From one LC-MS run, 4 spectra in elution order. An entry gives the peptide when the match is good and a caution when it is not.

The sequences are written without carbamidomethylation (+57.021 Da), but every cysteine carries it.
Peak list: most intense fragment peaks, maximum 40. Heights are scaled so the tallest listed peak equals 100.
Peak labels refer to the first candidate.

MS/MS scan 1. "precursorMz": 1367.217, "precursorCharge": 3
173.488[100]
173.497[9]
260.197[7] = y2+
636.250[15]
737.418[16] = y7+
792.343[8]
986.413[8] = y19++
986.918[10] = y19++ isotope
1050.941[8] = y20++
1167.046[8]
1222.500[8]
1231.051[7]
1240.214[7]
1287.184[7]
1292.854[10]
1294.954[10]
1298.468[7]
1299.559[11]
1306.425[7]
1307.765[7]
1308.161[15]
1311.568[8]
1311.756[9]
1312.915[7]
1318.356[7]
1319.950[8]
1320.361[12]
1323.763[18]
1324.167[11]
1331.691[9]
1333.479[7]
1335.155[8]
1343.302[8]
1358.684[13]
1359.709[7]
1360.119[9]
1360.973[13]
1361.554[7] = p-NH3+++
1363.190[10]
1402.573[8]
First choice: (pyro)-QNPEQSADEDAEKNEEDSEGSSDEDEDEDGVSAATFLK - 60%

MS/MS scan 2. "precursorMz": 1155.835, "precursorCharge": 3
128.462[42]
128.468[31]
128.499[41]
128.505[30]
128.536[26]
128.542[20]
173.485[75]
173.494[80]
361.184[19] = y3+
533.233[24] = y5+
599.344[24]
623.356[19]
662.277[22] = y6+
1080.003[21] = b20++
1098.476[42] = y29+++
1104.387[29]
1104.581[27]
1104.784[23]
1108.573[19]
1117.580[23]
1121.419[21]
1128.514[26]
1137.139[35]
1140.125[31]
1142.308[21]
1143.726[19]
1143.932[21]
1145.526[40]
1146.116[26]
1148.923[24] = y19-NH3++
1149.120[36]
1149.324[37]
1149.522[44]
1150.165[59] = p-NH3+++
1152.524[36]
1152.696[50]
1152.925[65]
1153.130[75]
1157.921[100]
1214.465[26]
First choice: ATPSKPSGLSLLPDYEDEEEEEEEEEGDGER - 60%

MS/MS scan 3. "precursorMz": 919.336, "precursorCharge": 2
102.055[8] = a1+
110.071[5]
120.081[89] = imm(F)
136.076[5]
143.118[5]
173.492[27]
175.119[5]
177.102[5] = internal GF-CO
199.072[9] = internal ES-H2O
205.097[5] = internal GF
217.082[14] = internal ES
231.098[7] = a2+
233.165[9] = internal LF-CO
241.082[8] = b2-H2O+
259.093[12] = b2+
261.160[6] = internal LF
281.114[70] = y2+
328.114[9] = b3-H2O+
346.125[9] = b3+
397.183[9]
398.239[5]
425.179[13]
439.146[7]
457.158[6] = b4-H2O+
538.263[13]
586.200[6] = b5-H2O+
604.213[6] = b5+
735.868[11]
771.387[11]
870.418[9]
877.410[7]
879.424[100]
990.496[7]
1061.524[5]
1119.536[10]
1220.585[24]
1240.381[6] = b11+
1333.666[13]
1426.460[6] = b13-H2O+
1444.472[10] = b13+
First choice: EESEESDDDM(ox)GFGLFD - 90%

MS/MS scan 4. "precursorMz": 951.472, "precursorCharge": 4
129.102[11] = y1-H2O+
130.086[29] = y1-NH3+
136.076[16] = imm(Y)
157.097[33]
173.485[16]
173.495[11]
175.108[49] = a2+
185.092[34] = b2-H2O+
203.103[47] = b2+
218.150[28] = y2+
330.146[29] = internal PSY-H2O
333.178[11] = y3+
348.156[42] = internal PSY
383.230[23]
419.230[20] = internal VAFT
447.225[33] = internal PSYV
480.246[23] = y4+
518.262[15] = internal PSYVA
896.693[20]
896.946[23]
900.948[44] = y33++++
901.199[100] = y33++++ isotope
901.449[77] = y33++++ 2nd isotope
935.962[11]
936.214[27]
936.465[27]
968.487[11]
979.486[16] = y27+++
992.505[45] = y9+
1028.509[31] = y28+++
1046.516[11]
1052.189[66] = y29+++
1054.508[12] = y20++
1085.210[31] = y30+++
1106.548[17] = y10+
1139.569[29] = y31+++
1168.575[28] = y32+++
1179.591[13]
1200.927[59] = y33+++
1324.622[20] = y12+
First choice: TTPSYVAFTDTERLIGDAAKNQVAM(ox)NPTNTVFDAK - 90%

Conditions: Derived from Homo sapiens. Recorded for this sample: strain: SH-SY5Y; material: conditioned culture medium (secretome); genotype: wild type; medium: serum-free RPMI. The sample was digested using trypsin. Measured on Orbitrap Fusion (HCD).